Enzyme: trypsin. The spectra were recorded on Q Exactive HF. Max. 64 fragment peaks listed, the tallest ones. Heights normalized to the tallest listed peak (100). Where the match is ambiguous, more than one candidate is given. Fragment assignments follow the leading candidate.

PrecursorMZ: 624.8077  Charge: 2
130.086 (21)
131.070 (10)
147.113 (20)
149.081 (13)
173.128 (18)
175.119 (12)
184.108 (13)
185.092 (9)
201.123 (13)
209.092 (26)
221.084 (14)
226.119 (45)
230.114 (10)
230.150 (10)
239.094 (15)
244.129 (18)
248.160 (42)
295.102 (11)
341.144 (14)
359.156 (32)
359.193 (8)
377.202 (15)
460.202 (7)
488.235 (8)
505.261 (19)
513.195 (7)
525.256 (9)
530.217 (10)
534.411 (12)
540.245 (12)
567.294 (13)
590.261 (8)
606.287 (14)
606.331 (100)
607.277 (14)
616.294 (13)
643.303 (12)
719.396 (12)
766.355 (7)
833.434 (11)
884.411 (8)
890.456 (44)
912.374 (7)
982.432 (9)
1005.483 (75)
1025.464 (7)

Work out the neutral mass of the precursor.
1247.601 Da, found by subtracting 1.00728 from the m/z and multiplying the difference by 2.

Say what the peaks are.
130.09 (y1-NH3) | 147.11 (y1) | 226.12 (b2-H2O) | 230.11 (int. TQ) | 230.15 (y2-H2O) | 244.13 (b2) | 248.16 (y2) | 341.14 (b3-H2O) | 359.16 (b3) | 359.19 (y3-H2O) | 377.20 (y3) | 460.20 (int. TQET) | 488.24 (y4-NH3) | 505.26 (y4) | 513.20 (b5-NH3) | 530.22 (b5) | 567.29 (y10(2+)) | 616.29 (prec-NH3(2+)) | 643.30 (b6) | 719.40 (y6) | 833.43 (y7) | 890.46 (y8) | 1005.48 (y9)

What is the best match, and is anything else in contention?
DKDGNITQETK, confident